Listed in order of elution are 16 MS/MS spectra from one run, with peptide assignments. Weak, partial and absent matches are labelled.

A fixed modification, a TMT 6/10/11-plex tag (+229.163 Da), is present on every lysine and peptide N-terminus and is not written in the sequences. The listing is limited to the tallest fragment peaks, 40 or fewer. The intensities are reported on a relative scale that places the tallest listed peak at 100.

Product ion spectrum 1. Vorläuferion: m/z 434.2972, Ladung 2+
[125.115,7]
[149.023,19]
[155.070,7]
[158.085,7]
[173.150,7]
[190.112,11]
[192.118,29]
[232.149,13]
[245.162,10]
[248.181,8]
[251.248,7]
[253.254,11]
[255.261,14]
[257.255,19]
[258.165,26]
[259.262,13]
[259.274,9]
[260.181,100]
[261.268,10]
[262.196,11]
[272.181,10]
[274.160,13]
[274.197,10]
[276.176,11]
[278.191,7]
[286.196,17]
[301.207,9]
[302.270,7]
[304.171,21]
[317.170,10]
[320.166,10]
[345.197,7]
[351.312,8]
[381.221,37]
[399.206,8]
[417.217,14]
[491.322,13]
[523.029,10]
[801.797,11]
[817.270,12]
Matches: none found
Neutral mass: 866.580 Da

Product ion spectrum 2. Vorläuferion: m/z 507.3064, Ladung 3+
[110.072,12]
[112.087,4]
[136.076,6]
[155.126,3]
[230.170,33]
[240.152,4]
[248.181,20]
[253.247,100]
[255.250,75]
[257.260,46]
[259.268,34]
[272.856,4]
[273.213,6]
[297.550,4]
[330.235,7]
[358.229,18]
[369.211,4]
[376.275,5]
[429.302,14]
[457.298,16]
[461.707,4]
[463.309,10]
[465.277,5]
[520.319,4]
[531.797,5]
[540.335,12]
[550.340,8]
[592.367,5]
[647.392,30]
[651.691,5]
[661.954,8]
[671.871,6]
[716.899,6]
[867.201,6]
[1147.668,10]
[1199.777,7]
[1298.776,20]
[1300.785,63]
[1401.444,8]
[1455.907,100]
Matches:
* QVM[+15.9949]IRPSSK (confidence 90%)
Calculated mass: 1518.8958 Da
Backbone bonds with an ion: 6 of 8
Neutral mass: 1518.897 Da
Assignments:
112.087 → imm(R-NH3)
230.170 → whole tag
330.235 → a1+
358.229 → b1+
376.275 → y1+
429.302 → a2+
457.298 → b2+
463.309 → y2+
540.335 → b3-CH4SO+
550.340 → y3+
647.392 → y4+

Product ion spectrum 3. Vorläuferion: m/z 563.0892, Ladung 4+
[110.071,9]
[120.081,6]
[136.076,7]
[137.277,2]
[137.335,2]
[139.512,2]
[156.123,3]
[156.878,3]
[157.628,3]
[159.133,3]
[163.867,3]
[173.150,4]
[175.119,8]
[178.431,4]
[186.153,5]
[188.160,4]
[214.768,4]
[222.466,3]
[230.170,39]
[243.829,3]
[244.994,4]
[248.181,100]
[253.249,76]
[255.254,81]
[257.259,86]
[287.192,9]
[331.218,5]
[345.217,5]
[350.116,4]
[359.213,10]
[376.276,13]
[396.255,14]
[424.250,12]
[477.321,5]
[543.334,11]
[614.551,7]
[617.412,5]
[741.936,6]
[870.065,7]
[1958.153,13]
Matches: not identified
Neutral mass: 2248.328 Da

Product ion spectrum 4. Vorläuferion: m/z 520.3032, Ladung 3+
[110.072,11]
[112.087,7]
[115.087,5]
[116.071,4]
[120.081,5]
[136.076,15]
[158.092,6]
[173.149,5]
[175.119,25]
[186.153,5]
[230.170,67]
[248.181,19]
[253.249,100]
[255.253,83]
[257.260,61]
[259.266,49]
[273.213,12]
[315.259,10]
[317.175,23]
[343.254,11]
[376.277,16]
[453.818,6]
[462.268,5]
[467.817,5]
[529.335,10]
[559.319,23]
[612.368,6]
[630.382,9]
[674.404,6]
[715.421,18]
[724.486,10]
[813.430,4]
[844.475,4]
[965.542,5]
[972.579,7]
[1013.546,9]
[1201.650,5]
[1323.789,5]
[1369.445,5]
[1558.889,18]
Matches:
* LWTVDRPTSVR (confidence 98%)
Calculated mass: 1557.8830 Da
Backbone bonds with an ion: 7 of 10
Neutral mass: 1557.888 Da
Assignments:
112.087 → imm(R-NH3)
158.092 → y1-NH3+
175.119 → y1+
230.170 → whole tag
315.259 → a1+
343.254 → b1+
462.268 → y4+
529.335 → b2+
559.319 → y5+
612.368 → b3-H2O+
630.382 → b3+
715.421 → y6+
813.430 → y7-NH3+
844.475 → b5+
1013.546 → y9-NH3+
1558.889 → prec+

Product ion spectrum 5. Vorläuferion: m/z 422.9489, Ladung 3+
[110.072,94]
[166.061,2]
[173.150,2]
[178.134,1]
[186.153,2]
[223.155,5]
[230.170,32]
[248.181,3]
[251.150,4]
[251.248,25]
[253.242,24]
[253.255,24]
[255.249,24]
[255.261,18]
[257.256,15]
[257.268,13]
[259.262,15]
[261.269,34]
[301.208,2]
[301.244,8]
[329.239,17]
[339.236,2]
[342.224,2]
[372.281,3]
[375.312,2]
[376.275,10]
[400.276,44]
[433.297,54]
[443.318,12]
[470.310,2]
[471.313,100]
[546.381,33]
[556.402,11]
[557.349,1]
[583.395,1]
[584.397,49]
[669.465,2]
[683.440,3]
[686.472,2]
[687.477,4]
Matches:
* QILHGLK (confidence 30%)
Neutral mass: 1265.825 Da
Assignments:
110.072 → imm(H)
223.155 → int. LH-CO
230.170 → whole tag
251.150 → int. LH
342.224 → y4++
376.275 → y1+
443.318 → a2+
471.313 → b2+
546.381 → y3+
556.402 → a3+
584.397 → b3+
683.440 → y4+

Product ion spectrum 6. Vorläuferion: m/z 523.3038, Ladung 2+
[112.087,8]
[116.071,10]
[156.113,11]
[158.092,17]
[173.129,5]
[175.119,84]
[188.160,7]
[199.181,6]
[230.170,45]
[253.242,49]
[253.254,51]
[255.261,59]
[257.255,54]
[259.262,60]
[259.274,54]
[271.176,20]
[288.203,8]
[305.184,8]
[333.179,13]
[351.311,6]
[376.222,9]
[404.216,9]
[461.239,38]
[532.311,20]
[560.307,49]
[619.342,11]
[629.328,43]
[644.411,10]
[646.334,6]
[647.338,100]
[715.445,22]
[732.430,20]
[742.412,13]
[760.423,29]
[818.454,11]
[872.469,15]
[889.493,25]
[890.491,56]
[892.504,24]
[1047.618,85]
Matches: no reliable match
Neutral mass: 1044.593 Da

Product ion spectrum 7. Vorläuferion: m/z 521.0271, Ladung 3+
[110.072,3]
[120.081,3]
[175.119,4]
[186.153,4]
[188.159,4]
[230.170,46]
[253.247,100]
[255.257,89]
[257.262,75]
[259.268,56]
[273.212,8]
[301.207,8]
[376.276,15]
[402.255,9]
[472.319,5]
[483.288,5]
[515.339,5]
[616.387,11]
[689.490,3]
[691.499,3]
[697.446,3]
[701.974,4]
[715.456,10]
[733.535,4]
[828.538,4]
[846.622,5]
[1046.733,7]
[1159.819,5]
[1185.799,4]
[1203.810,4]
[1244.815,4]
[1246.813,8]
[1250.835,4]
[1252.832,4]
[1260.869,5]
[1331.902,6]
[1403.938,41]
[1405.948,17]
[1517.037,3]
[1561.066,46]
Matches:
* SSIVVKLK (confidence 30%)
Neutral mass: 1560.059 Da
Assignments:
230.170 → whole tag
376.276 → y1+
616.387 → b4+
697.446 → b5-H2O+
715.456 → b5+
846.622 → y3+
1185.799 → b7+
1561.066 → prec+

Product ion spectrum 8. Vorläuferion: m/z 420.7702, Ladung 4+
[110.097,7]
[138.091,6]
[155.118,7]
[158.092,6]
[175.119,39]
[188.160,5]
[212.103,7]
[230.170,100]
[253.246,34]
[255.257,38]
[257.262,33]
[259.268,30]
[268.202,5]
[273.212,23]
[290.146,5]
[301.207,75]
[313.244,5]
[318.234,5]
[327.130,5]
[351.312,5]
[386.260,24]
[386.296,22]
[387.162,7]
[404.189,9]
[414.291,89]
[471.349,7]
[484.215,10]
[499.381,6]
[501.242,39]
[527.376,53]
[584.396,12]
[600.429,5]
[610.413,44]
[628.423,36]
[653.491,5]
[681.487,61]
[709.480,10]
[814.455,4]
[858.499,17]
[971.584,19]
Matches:
* AIVPKQIEPAR (confidence 45%)
Neutral mass: 1679.052 Da
Assignments:
158.092 → y1-NH3+
175.119 → y1+
230.170 → whole tag
273.212 → a1+
301.207 → b1+
386.296 → a2+
414.291 → b2+
610.413 → b4+

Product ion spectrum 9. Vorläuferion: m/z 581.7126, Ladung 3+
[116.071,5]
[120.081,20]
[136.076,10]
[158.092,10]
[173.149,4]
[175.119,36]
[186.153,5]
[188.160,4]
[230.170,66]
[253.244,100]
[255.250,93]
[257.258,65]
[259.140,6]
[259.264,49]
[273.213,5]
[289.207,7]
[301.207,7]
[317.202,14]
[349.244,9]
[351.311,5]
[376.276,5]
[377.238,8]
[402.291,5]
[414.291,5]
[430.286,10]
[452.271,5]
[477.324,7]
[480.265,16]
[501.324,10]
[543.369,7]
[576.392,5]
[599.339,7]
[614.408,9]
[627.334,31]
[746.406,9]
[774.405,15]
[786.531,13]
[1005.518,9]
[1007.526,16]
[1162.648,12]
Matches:
* ALSLQLVSKGIR (confidence 60%)
Neutral mass: 1742.116 Da
Assignments:
158.092 → y1-NH3+
175.119 → y1+
230.170 → whole tag
273.213 → a1+
301.207 → b1+
414.291 → b2+
501.324 → b3+
614.408 → b4+

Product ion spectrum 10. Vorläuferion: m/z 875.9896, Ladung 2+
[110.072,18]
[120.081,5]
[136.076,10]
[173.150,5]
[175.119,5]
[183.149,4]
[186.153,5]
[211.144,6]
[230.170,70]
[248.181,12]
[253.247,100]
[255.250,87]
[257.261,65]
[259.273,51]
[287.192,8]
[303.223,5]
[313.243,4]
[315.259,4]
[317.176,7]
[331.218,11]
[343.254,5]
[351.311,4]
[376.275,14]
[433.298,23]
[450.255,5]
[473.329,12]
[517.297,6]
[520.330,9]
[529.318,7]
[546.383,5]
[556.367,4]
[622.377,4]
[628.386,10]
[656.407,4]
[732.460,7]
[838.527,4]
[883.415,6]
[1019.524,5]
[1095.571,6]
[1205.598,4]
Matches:
* TWWSTQWIGK (confidence 90%)
Calculated mass: 1749.9608 Da
Backbone bonds with an ion: 6 of 9
Neutral mass: 1749.965 Da
Assignments:
230.170 → whole tag
303.223 → a1+
331.218 → b1+
376.275 → y1+
433.298 → y2+
517.297 → b2+
546.383 → y3+
732.460 → y4+
1019.524 → b6+
1205.598 → b7+

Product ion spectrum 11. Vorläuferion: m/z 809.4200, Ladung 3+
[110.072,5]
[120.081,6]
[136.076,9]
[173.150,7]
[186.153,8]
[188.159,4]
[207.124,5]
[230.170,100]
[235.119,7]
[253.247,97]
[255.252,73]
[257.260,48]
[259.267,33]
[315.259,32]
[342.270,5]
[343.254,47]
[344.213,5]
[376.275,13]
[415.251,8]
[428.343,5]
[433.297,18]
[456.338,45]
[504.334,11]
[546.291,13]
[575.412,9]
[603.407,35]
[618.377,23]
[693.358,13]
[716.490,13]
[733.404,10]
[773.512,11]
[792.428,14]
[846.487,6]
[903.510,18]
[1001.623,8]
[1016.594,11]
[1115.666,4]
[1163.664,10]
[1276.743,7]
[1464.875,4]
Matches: unknown
Neutral mass: 2425.238 Da

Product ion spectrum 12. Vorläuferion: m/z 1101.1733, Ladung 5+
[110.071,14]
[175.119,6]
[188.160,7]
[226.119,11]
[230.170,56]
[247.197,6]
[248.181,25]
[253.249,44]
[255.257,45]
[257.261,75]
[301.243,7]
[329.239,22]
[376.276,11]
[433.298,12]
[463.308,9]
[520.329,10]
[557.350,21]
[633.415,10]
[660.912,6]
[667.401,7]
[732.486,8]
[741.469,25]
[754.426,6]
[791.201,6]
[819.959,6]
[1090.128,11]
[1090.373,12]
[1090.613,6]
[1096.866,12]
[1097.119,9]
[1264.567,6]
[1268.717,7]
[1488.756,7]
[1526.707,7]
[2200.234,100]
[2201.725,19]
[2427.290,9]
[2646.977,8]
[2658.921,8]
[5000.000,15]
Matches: no confident match
Neutral mass: 5500.830 Da

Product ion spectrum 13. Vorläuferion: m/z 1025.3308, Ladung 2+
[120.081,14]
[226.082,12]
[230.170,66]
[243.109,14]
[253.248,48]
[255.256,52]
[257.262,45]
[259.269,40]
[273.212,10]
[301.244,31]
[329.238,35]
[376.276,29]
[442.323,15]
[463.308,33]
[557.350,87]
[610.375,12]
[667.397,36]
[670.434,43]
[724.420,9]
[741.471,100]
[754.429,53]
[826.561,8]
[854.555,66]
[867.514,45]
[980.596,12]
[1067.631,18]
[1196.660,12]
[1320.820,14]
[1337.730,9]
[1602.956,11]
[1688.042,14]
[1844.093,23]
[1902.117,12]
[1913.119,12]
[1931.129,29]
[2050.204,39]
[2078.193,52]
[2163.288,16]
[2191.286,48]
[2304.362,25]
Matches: not identified
Neutral mass: 2048.647 Da

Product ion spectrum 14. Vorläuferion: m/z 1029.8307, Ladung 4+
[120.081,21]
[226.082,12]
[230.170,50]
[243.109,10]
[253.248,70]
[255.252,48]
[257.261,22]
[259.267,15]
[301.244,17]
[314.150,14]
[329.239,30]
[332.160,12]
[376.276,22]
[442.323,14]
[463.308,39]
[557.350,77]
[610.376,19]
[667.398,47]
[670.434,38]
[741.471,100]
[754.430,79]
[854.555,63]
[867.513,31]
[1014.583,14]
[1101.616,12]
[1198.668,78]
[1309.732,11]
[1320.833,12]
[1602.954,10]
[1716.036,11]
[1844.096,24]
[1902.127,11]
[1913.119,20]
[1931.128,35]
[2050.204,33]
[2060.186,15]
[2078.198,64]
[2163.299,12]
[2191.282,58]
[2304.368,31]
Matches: unidentified
Neutral mass: 4115.294 Da

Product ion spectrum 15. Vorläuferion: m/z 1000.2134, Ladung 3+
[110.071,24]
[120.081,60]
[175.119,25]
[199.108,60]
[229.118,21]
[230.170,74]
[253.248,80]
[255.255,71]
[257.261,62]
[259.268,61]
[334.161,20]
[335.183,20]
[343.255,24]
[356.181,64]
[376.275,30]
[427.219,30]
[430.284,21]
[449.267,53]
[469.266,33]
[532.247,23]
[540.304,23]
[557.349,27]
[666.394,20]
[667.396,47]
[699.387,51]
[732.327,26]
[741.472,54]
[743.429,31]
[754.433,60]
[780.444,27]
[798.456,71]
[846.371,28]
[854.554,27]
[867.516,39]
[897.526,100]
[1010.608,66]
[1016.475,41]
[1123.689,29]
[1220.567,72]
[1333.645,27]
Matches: unidentified
Neutral mass: 2997.618 Da

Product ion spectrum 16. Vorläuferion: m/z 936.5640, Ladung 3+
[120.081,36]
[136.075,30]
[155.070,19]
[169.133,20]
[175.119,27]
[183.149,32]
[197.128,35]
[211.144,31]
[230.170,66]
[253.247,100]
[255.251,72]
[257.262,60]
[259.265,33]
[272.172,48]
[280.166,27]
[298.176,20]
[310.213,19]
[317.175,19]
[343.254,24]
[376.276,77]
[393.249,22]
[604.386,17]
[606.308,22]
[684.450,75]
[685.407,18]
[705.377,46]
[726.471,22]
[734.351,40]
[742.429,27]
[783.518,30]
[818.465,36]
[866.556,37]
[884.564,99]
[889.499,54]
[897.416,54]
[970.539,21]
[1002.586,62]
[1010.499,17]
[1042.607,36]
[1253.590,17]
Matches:
* NFDVLALPLVTLVYPLYASIK (confidence 90%)
Calculated mass: 2806.6654 Da
Backbone bonds with an ion: 6 of 20
Neutral mass: 2806.670 Da
Assignments:
120.081 → imm(F)
136.075 → imm(Y)
230.170 → whole tag
310.213 → int. PLV
376.276 → y1+
606.308 → b3+
705.377 → b4+
818.465 → b5+
889.499 → b6+
1002.586 → b7+
Probable co-eluting peptide: GVALDGVEGEGVNLTEPVAEAIGAAFAAWLVEK (4+, m/z 936.01): y3+ 604.386, b5+ 685.407, b6+ 742.429, b8+ 970.539

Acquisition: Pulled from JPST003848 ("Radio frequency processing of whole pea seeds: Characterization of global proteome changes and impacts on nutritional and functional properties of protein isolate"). The sample is from Lathyrus oleraceus subsp. oleraceus. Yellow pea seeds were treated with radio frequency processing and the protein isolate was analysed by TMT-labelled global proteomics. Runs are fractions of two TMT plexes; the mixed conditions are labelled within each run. The sample: material: seed protein isolate. Peptides were generated by digestion with trypsin. Source instrument: Q Exactive.